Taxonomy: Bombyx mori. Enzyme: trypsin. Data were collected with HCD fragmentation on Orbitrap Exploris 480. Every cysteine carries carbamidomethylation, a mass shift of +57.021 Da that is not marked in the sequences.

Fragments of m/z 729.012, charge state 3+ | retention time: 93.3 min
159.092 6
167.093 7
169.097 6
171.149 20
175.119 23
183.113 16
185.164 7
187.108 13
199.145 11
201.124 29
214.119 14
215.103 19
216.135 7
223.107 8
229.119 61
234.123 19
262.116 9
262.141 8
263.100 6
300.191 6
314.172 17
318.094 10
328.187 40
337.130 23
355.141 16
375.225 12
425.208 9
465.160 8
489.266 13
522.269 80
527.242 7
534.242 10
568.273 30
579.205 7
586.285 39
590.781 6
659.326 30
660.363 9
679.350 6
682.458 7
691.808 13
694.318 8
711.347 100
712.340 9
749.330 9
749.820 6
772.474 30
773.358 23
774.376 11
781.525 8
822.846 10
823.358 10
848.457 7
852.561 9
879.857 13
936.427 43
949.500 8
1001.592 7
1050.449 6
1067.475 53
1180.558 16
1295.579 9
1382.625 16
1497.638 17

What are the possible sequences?
LDVVNFDSDIMYNHPSYR
Match confidence: 90%
Could also be: none in contention

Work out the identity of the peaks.
y1: 175.119
y3: 425.208
y4: 522.269
y5: 659.326
y6: 773.358
y7: 936.427
y8: 1067.475
y8++: 534.242
y9: 1180.558
y9++: 590.781
y10: 1295.579
y11: 1382.625
y11++: 691.808
y12: 1497.638
y12++: 749.330
y13++: 822.846
b2: 229.119
b3: 328.187
y8-NH3: 1050.449
b14-H2O++: 823.358
a2: 201.124
a3: 300.191
VV-CO internal: 171.149
DV-CO internal: 187.108
VV internal: 199.145
VN internal: 214.119
DV internal: 215.103
NF-CO internal: 234.123
NF internal: 262.116
FD internal: 263.100
DVV internal: 314.172
DSD internal: 318.094
FDSD internal: 465.160

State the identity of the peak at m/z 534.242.
The peak at m/z 534.242 is assigned to y8++, which represents the last 8 residues (MYNHPSYR), charge 2+.

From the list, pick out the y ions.
y1, y3, y4, y5, y6, y7, y8, y9, y10, y11, y12 and y13.

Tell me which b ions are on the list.
b2 and b3.

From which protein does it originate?
Carboxylic ester hydrolase (100169705, B3GEF6), residues 389 to 406.